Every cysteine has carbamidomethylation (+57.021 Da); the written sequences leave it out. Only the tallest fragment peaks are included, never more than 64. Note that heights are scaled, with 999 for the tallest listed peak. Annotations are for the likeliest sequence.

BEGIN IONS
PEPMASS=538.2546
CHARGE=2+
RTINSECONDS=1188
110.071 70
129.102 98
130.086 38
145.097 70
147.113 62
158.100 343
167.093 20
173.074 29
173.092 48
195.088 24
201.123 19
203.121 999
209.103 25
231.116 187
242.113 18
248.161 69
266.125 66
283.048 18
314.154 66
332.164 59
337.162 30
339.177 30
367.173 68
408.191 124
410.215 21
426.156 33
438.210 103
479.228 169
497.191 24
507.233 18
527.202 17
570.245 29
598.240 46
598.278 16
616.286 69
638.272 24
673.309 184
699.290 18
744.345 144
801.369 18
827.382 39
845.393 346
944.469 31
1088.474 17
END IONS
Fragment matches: 147.113 y1 +K, 248.161 y2 +T, 408.191 y3 +C, 479.228 y4 +A, 616.286 y5 +H, 673.309 y6 +G, 337.162 y6^2+, 744.345 y7 +A, 845.393 y8 +T, 944.469 y9 +V, 231.116 b2 +MV, 332.164 b3 +T, 129.102 y1-H2O, 130.086 y1-NH3, 598.278 y5-H2O, 827.382 y8-H2O, 314.154 b3-H2O, 203.121 a2, 145.097 internal TA-CO, 167.093 internal GH-CO, 173.092 internal TA, 195.088 internal GH, 201.123 internal VT, 209.103 internal HA, 266.125 internal AGH, 367.173 internal TAGH, 426.156 internal GHAC, 110.071 imm(H)
Candidate peptides:
- MVTAGHACTK, confident, 99%
Mods: only the fixed ones; Share of listed intensity explained: 80%; Backbone bonds with an ion: 9 of 9; Source protein: Fructose-bisphosphate aldolase B (ALDOB, P05062); Protein positions: 233-242; Protein's organism: Homo sapiens; Residues the ladder does not order: none

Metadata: The sample was obtained from Homo sapiens. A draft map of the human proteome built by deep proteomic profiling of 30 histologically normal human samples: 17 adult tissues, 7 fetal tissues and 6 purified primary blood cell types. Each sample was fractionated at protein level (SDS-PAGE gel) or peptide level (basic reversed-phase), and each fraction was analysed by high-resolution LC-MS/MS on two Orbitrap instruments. Ions fragmented via HCD.